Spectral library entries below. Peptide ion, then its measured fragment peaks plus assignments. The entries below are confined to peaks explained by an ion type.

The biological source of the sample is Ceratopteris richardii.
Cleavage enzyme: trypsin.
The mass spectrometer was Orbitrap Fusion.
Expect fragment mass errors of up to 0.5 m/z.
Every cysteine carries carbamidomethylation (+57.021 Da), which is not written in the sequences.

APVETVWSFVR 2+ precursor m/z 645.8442
397.2 33 b4
421.3 19 y3
480.2 22 b5-H2O
508.2 42 y4
579.3 28 b6-H2O
597.4 35 b6
601.3 19 y10-H2O++
636.6 47 p-H2O++
694.3 100 y5
695.3 58 y5 isotope
793.5 55 y6
894.5 54 y7
1023.5 41 y8
1122.6 21 y9
Confidence in the match: very strong

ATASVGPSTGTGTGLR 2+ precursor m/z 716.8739
412.2 13 b5-H2O
430.2 6 b5
469.2 10 b6-H2O
487.2 5 b6
502.4 5 y11++
503.3 4 y5
551.9 9 y12++
595.4 11 y13++
630.7 12 y14++
661.3 10 y7
662.3 4 y7 isotope
707.9 30 p-H2O++
762.4 4 y8
946.5 61 y10
947.4 21 y10 isotope
985.5 3 y11-H2O
1003.4 100 y11
1004.5 48 y11 isotope
1102.5 9 y12
1103.5 4 y12 isotope
1258.5 4 b15
Confidence in the match: very strong